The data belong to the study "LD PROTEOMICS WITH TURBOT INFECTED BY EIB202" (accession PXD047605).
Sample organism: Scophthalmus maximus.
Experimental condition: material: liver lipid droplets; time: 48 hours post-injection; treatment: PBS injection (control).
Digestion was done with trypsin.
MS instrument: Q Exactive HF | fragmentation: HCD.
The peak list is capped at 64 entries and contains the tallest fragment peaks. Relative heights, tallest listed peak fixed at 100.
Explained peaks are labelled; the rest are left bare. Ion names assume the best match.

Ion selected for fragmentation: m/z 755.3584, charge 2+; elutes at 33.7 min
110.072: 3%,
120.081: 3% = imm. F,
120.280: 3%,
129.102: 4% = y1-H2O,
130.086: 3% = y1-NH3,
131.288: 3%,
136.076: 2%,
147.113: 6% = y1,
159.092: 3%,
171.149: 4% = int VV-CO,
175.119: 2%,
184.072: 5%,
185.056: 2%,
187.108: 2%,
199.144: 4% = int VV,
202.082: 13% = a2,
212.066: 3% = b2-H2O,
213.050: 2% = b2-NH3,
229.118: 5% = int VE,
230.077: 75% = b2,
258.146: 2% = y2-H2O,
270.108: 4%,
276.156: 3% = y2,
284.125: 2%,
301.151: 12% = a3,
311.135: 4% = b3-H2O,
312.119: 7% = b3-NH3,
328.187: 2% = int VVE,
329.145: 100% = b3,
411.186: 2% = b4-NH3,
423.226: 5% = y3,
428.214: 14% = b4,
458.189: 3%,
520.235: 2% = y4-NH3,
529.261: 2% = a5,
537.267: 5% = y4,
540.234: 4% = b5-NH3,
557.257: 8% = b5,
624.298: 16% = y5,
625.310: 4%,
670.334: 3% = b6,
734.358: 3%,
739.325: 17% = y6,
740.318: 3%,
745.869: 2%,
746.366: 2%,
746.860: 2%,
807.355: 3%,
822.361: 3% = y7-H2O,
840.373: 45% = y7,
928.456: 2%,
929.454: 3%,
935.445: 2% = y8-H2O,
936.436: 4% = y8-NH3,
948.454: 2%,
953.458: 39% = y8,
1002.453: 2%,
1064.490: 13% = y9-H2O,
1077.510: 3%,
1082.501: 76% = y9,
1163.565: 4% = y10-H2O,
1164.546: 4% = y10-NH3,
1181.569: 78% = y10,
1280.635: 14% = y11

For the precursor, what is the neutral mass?
Using (m/z − 1.00728) × 2, the mass is 1508.702 Da.

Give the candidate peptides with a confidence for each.
NDVVELTDSNFEK 99%

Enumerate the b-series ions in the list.
b2, b3, b4, b5 and b6.

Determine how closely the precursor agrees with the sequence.
The calculated m/z equals 755.3570; accordingly, the error equals +1.8 ppm.